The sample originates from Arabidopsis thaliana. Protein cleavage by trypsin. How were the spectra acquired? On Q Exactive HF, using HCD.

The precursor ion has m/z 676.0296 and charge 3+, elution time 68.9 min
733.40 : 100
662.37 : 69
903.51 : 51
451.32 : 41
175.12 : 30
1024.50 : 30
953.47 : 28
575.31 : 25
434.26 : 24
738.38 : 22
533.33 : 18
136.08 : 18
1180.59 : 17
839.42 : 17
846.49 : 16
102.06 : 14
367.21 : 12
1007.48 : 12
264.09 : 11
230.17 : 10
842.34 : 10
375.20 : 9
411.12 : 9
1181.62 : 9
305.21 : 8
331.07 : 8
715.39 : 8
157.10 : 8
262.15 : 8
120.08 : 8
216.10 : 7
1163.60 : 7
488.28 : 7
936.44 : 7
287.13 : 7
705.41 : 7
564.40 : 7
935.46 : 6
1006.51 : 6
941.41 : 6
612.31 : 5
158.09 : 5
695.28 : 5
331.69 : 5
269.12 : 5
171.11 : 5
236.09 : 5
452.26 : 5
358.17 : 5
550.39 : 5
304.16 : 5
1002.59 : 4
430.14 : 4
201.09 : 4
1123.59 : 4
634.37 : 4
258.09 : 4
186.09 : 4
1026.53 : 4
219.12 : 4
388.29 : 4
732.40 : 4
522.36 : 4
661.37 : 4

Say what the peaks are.
175.12 y1+
304.16 y2+
375.20 y3+
488.28 y4+
575.31 y5+
738.38 y6+
839.42 y7+
953.47 y8+
1024.50 y9+
1180.59 y11+
434.26 b1+
533.33 b2+
662.37 b3+
733.40 b4+
846.49 b5+
903.51 b6+
158.09 y1-NH3+
287.13 y2-NH3+
358.17 y3-NH3+
935.46 y8-H2O+
936.44 y8-NH3+
1007.48 y9-NH3+
715.39 b4-H2O+
634.37 a3+
705.41 a4+
157.10 int GV
171.11 int IG
186.09 int AN
201.09 int EA
216.10 int NT
102.06 imm E
136.08 imm Y
305.21 tag ion

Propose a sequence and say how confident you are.
(+304.21)-EVEAIGVANTYSLAER
Est. probability: 99%

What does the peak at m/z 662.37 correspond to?
The peak at m/z 662.37 is the ion b3+, which here means the first 3 residues (EVE), charge 1+.

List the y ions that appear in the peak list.
y1, y2, y3, y4, y5, y6, y7, y8, y9 and y11.